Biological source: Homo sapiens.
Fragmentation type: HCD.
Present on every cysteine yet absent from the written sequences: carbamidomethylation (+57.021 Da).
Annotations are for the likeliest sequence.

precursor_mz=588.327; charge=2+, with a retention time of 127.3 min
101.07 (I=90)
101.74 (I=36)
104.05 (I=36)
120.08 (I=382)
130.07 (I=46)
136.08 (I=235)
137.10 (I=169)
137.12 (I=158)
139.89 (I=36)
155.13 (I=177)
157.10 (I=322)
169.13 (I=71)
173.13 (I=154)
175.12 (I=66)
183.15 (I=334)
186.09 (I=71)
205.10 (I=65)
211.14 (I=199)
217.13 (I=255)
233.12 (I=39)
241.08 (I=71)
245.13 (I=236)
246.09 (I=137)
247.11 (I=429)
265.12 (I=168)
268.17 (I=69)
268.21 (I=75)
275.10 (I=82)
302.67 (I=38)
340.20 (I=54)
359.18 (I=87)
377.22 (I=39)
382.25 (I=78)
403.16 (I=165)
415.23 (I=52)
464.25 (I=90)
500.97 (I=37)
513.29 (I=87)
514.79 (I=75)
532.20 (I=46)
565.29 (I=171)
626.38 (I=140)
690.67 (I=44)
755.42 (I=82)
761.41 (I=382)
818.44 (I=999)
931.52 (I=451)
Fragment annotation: 175.12 is y1 | 761.41 is y6 | 818.44 is y7 | 931.52 is y8 | 245.13 is b2 | 415.23 is b4 | 340.20 is b3-H2O | 217.13 is a2 | 104.05 is imm. M
Possible sequences:
- LMIGNMR(+0.98)IAR: about even
Neutral mass: 1174.639 Da